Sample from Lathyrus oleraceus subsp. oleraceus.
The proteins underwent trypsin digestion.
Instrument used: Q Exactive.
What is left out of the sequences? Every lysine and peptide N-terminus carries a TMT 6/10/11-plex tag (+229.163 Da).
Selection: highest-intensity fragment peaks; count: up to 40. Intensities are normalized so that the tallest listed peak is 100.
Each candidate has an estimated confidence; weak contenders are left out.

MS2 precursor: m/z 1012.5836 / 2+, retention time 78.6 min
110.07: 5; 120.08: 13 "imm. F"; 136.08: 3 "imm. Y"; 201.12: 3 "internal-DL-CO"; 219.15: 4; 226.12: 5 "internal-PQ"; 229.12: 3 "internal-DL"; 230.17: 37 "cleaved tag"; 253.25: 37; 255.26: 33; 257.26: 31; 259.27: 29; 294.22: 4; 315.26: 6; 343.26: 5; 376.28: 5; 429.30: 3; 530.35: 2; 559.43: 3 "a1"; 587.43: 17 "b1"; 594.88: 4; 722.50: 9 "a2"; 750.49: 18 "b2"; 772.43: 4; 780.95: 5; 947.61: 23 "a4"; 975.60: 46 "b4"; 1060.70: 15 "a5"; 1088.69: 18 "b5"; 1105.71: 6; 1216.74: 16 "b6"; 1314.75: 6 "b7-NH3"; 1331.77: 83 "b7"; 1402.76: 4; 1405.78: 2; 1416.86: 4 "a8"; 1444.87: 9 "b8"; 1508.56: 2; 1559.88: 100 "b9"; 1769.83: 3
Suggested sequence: KYPQLQDLDLFVS - 99%
Modified residues: only the fixed ones; Formula: C89[13C]8H152N18[15N]2O26; Theoretical neutral mass: 2023.1396 Da; Precursor error: +6.5 ppm; Intensity explained: 69%